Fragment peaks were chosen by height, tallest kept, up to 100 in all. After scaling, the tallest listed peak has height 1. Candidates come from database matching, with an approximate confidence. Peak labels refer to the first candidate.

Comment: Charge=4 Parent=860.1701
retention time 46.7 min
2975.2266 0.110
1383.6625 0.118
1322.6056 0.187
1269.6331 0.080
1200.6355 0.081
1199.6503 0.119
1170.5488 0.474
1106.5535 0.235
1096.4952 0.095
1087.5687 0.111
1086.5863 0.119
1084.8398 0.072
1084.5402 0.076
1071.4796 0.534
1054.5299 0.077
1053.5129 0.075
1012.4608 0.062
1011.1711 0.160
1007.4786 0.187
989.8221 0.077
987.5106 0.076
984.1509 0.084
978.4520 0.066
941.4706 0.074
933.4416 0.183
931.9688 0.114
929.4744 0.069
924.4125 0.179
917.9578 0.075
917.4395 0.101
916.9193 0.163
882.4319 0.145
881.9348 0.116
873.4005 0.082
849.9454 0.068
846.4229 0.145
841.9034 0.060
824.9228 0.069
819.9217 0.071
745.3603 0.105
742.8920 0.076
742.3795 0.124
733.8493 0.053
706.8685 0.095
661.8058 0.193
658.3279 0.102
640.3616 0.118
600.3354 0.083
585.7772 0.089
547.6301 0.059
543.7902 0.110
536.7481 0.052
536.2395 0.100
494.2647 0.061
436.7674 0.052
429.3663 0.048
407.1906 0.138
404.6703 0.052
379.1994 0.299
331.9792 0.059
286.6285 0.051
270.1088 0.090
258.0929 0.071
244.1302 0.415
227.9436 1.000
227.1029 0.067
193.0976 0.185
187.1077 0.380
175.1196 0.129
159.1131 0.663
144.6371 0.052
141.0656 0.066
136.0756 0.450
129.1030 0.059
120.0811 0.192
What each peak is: y1 at 175.1196, y7 at 924.4125, y8 at 1071.4796, y8²⁺ at 536.2395, y9 at 1170.5488, y9²⁺ at 585.7772, y10 at 1269.6331, y11 at 1383.6625, y15²⁺ at 873.4005, y16²⁺ at 916.9193, y26³⁺ at 1011.1711, y28³⁺ at 1084.5402, b2 at 187.1077, b3 at 244.1302, b4 at 407.1906, y8-CH4SO at 1007.4786, y9-CH4SO at 1106.5535, a2 at 159.1131, a4 at 379.1994, int. PC[Carbamidomethyl] at 258.0929, int. PC[Carbamidomethyl]LLR at 640.3616, immonium F at 120.0811, immonium Y at 136.0756
Plausible peptides: {"SVGYPC[Carbamidomethyl]LLRPSYVLSGSAM[Oxidation]NVVFSEEEM[Oxidation]KR": "90%"}
Modified residues: carbamidomethylation on C6, oxidation on M19 and oxidation on M28; Formula: C149H237N39O48S3; Calculated mass: 3436.6465 Da; Share of listed intensity explained: 49%; Bonds covered: 11 of 29; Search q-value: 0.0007; Measured neutral mass: 3436.651 Da; Stretches of unproven order: S1-V2, P5-L14, G16-M19, S24-K29

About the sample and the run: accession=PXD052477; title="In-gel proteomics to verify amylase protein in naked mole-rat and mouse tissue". The study covers Mus musculus and Heterocephalus glaber. Tissue homogenized in RIPA, SDS-PAGE, gel bands (22-65 kDa) excised, reduced, alkylated, trypsin digested, StageTip cleanup; nanoLC C18 on Orbitrap Exploris 480 with FAIMS (-40/-60 V), DDA top 12. The protease used was trypsin. MS/MS on Orbitrap Exploris 480, fragmentation by HCD.